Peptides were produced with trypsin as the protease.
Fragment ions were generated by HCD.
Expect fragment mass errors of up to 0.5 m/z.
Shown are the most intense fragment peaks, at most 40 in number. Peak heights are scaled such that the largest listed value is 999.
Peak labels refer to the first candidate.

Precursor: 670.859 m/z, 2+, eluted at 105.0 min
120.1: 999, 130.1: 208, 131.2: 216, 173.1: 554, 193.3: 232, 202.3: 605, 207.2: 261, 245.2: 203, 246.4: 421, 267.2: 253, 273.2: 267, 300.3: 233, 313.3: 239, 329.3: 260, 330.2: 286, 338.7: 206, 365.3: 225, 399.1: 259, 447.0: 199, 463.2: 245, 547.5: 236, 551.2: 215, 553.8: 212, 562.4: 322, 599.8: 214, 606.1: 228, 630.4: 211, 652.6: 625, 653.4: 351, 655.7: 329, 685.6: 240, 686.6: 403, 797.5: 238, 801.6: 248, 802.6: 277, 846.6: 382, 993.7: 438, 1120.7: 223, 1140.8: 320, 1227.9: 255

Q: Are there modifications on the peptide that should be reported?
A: No, none to report.

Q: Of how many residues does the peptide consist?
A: It has 12 residues.

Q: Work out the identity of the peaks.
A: 246.4 y2 +VK; 630.4 y6; 846.6 y8 +TD; 993.7 y9 +F; 1140.8 y10 +F; 1227.9 y11 +S; 130.1 y1-NH3; 300.3 y3-NH3; 330.2 b3-H2O; 173.1 a2; 120.1 imm. F

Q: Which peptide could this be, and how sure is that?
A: ISFFTDIAEAVK (confidence 0.99)